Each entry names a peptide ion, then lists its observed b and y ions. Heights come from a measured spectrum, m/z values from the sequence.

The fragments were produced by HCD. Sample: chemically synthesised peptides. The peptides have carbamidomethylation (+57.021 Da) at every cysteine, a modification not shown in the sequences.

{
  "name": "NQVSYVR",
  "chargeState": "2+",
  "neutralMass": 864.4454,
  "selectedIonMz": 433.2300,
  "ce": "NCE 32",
  "productMz": [175.119, 243.109, 262.645, 274.187, 342.177, 437.251, 524.283, 623.351, 751.410],
  "int": [29, 32, 2, 17, 4, 19, 100, 81, 2],
  "ion": ["y1", "b2", "y4²⁺", "y2", "b3", "y3", "y4", "y5", "y6"]
}

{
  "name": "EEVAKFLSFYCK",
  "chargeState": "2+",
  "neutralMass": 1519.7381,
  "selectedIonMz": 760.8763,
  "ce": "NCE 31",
  "productMz": [147.113, 259.092, 307.143, 358.161, 429.198, 470.207, 546.781, 557.293, 582.299, 617.275, 631.834, 696.355, 704.307, 817.391, 904.477, 964.460, 1051.546, 1092.555, 1163.592, 1214.609, 1262.660, 1374.640],
  "int": [19, 84, 77, 35, 9, 32, 16, 5, 14, 20, 19, 7, 49, 51, 5, 100, 7, 48, 47, 4, 12, 1],
  "ion": ["y1", "b2", "y2", "b3", "b4", "y3", "y8²⁺", "b5", "y9²⁺", "y4", "y10²⁺", "y11²⁺", "y5", "y6", "b8", "y7", "b9", "y8", "y9", "b10", "y10", "b11"]
}

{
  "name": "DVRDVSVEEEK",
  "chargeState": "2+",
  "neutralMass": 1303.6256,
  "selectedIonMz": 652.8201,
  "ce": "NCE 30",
  "productMz": [147.113, 215.103, 276.155, 371.204, 405.198, 450.725, 486.231, 534.241, 545.772, 585.299, 595.307, 633.309, 672.331, 720.341, 771.400, 819.409, 900.442, 934.436, 1029.485, 1158.527],
  "int": [21, 2, 24, 3, 9, 3, 4, 6, 2, 3, 100, 2, 6, 4, 13, 3, 20, 3, 27, 17],
  "ion": ["y1", "b2", "y2", "b3", "y3", "b8²⁺", "b4", "y4", "y9²⁺", "b5", "y10²⁺", "y5", "b6", "y6", "b7", "y7", "b8", "y8", "b9", "b10"]
}

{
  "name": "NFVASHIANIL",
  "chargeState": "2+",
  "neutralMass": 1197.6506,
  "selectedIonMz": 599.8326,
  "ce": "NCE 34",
  "productMz": [132.102, 245.186, 262.119, 359.229, 361.187, 385.203, 420.722, 432.224, 477.743, 519.256, 656.315, 680.409, 767.441, 769.399, 838.478, 840.436, 954.479, 1067.563],
  "int": [40, 25, 100, 1, 61, 3, 3, 5, 2, 3, 32, 10, 7, 37, 13, 46, 82, 10],
  "ion": ["y1", "y2", "b2", "y3", "b3", "b7²⁺", "b8²⁺", "b4", "b9²⁺", "b5", "b6", "y6", "y7", "b7", "y8", "b8", "b9", "b10"]
}

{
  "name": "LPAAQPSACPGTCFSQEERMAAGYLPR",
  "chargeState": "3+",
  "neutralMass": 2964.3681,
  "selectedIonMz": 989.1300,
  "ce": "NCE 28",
  "productMz": [175.119, 211.144, 282.181, 353.218, 481.277, 582.303, 896.429, 1035.480, 1115.495, 1194.530, 1243.057, 1307.086, 1342.604, 1378.123],
  "int": [3, 15, 15, 21, 59, 3, 3, 26, 9, 6, 100, 9, 3, 6],
  "ion": ["y1", "b2", "b3", "b4", "b5", "y10²⁺", "b9", "y18²⁺", "y19²⁺", "y21²⁺", "y22²⁺", "y23²⁺", "y24²⁺", "y25²⁺"]
}